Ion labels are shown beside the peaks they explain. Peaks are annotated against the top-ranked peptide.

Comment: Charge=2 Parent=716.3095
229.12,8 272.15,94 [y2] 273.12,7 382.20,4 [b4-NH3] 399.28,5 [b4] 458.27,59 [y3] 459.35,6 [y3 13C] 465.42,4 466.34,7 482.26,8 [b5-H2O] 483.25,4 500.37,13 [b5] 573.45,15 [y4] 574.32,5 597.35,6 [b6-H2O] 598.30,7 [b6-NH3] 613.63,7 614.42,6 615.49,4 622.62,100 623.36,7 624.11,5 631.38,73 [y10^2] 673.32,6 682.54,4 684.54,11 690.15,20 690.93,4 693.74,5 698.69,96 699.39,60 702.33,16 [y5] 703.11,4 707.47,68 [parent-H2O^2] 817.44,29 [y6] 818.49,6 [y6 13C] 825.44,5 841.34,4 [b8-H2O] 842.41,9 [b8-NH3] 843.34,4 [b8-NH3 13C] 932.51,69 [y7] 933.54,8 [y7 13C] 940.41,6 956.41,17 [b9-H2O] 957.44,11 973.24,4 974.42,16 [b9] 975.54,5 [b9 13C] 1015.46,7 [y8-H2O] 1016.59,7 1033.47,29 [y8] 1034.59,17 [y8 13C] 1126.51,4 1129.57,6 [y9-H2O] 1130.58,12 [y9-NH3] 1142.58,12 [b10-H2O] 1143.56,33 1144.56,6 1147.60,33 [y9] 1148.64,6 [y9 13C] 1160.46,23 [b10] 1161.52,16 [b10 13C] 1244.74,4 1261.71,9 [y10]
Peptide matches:
1. GLNNTDDEDWPR	0.99
PTMs: none
Formula: C59H86N18O24
Calculated monoisotopic mass: 1430.6062 Da
Bond coverage: 9 of 11
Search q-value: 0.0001
Protein's organism: Trypanosoma brucei
Neutral mass: 1430.604 Da
Order not fixed by the main ion series: G1-L2, P11-R12

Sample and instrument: Sample: Trypanosoma brucei brucei TREU927. Sample details: strain: TREU927; material: affinity-purified mitoribosomal small subunit assembly intermediate. For digestion, trypsin was used. Source instrument: LTQ Orbitrap Elite. Expect fragment mass errors of up to 0.5 m/z.